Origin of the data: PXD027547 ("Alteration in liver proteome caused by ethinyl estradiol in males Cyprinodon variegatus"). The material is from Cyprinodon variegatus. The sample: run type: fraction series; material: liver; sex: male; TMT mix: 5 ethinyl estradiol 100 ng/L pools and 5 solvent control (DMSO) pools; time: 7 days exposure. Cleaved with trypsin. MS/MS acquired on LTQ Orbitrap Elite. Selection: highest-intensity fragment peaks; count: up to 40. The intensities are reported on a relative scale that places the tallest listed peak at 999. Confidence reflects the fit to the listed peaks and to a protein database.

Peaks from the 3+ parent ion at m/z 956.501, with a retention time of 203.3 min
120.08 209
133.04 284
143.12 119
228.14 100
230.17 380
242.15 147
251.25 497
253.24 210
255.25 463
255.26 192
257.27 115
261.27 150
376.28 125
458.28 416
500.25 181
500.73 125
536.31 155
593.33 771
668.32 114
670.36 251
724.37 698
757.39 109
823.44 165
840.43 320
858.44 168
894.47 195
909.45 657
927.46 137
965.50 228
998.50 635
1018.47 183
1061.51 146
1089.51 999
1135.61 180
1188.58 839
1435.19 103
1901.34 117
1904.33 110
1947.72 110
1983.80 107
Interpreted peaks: 120.08 = immonium F | 133.04 = immonium C(cam) | 228.14 = int(GLG) | 230.17 = tag ion | 242.15 = int(LGA) | 376.28 = y1 | 458.28 = b2 | 536.31 = y2 | 593.33 = y3 | 670.36 = b4 | 724.37 = y4 | 757.39 = b5 | 823.44 = y5 | 840.43 = b6-H2O | 858.44 = b6 | 894.47 = y6 | 965.50 = y7 | 1018.47 = b7 | 1061.51 = a8 | 1089.51 = b8 | 1135.61 = y9 | 1188.58 = b9
Rank 1: [TMT6plex]-VEPDSTC[Carbamidomethyl]AVFGLGAVGLAAVMGC[Carbamidomethyl]K[TMT6plex] - high, 99%
Modified residues: a TMT 6/10/11-plex tag on the N-terminus, carbamidomethylation on C7, carbamidomethylation on C23 and a TMT 6/10/11-plex tag on K24
Calculated mass: 2866.4797 Da
Bond coverage: 15 of 23
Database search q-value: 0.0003
Protein: Alcohol dehydrogenase 1-like (A0A3Q2GMK4)
Precursor neutral mass: 2866.481 Da